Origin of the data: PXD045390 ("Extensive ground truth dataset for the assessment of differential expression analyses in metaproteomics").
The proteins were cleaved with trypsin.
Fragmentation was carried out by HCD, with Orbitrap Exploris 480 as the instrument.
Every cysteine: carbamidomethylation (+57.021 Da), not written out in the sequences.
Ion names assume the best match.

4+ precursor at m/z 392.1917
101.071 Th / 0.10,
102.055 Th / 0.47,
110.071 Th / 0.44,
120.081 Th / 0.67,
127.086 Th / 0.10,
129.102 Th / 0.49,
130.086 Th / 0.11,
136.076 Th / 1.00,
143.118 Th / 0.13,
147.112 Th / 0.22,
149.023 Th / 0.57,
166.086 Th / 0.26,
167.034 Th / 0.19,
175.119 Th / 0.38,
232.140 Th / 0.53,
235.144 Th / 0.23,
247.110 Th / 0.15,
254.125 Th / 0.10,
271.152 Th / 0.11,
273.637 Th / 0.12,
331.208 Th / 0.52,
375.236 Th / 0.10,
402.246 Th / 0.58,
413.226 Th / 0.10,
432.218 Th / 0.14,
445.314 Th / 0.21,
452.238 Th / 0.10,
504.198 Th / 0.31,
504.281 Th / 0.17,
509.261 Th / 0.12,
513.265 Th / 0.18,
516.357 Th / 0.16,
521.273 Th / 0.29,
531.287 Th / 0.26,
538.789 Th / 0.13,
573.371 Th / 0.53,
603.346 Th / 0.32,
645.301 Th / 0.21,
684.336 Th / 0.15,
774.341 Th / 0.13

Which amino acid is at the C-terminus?
R, that is, arginine.

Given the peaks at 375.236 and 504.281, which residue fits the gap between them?
Difference 129.045, in line with glutamate (E) (residue mass 129.043).

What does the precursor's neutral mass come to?
It comes to 1564.738 Da, via (m/z − 1.00728) × 4.

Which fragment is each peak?
175.119 = y1 +R, 375.236 = y3 +TV, 504.281 = y4 +E, 603.346 = y5 +V, 452.238 = y7^2+ +YH, 509.261 = y9^2+ +GG, 271.152 = b2 +NR, 254.125 = b2-17, 102.055 = imm. E, 110.071 = imm. H, 136.076 = imm. Y

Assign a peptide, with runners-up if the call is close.
NRYDGGYHVETVR
Conf.: 99%
Probably co-isolated: TTHSFAEAVGR, 3+, precursor 392.53. Ions: 232.140 = y2, 331.208 = y3, 402.246 = y4, 531.287 = y5, 645.301 = b6, 774.341 = b7